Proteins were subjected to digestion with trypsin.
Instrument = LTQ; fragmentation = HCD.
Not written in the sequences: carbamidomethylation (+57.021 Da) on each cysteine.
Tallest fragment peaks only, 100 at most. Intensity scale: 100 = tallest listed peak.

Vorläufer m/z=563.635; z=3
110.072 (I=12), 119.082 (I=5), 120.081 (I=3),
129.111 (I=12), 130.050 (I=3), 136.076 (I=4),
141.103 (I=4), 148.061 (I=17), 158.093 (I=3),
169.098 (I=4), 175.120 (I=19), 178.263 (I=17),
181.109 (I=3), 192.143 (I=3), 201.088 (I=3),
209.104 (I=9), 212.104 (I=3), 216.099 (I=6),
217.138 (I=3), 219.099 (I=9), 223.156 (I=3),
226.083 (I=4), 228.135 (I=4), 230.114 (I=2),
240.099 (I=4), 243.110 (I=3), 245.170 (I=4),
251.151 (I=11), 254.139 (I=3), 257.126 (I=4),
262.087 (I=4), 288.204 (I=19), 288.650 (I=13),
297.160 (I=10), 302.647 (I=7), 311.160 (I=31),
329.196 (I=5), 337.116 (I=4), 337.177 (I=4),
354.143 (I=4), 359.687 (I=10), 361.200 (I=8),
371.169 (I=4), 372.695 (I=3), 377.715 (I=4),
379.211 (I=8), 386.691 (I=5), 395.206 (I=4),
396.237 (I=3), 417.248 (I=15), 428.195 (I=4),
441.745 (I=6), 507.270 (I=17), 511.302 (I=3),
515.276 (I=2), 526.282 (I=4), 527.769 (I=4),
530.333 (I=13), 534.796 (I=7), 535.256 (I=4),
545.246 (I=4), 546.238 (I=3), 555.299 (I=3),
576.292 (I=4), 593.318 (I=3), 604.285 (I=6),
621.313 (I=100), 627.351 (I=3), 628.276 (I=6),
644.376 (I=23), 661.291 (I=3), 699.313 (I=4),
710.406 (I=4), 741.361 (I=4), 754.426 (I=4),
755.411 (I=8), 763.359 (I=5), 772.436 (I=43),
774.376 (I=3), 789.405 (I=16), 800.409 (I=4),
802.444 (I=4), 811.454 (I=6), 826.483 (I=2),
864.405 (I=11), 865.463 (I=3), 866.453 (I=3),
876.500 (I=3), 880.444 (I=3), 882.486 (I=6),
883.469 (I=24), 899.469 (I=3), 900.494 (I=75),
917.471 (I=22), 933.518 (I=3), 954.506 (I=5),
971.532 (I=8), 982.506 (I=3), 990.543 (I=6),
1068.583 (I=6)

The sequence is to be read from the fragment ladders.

Neutral precursor mass: 1687.883 Da, from m/z 563.635 at charge 3+.

In the y series, reading runs from the C-terminus and begins at water plus a proton (19.018):
y1 175.120: +156.102 = R
y2 288.204: +113.084 = L/I
y3 417.248: +129.044 = E
y4 530.333: +113.085 = L/I
y5 644.376: +114.043 = N
y6 772.436: +128.060 = Q
y7 900.494: +128.058 = Q
y8 971.532: +71.038 = A
y9 1068.583: +97.051 = P
Mass difference, last y ion to MH+: 620.31 = a gap of unknown composition

b ladder as read from the N-terminus, with a proton (1.007) as the base:
b2 251.151: +250.144 = possibly H + L/I
b3 379.211: +128.060 = Q
b4 507.270: +128.059 = Q
b5 621.313: +114.043 = N
b7 789.405: +168.092 = possibly A + P
b8 917.471: +128.066 = Q

Result: [250.144]QQNPAQQNLELR, incomplete where a mass is shown. Read L as L or I.

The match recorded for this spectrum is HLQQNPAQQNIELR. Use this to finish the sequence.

250.144: HL, 250.143 by calculation
Total: 1687.875 Da calculated, 1687.883 Da from the precursor.

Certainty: near certain
What each peak is: b5 (621.313), y7 (900.494), y6 (772.436), b5 2+ (311.160), y7-NH3 (883.469), y5 (644.376), b8 (917.471), y1 (175.120), y2 (288.204), b4 (507.270), b7 (789.405), y3 (417.248), y4 (530.333), H immonium (110.072), b2 (251.151), b6 2+ (359.687), int. PAQ (297.160), y6-NH3 (755.411), y8 (971.532), b3-H2O (361.200), b3 (379.211), b5-NH3 2+ (302.647), y9 2+ (534.796), y9 (1068.583), y7-H2O 2+ (441.745), y7-H2O (882.486), b5-NH3 (604.285), b7-NH3 2+ (386.691), y8-NH3 (954.506), int. PA (169.098), y6-H2O (754.426), int. QQ (257.126), b7 2+ (395.206), int. PA-CO (141.103), int. QQN (371.169), y6-H2O 2+ (377.715), int. NI (228.135), y9-NH3 2+ (526.282), a2 (223.156), y5-NH3 (627.351), a5 (593.318), b4 2+ (254.139), y1-NH3 (158.093), int. QN (243.110), int. NP (212.104)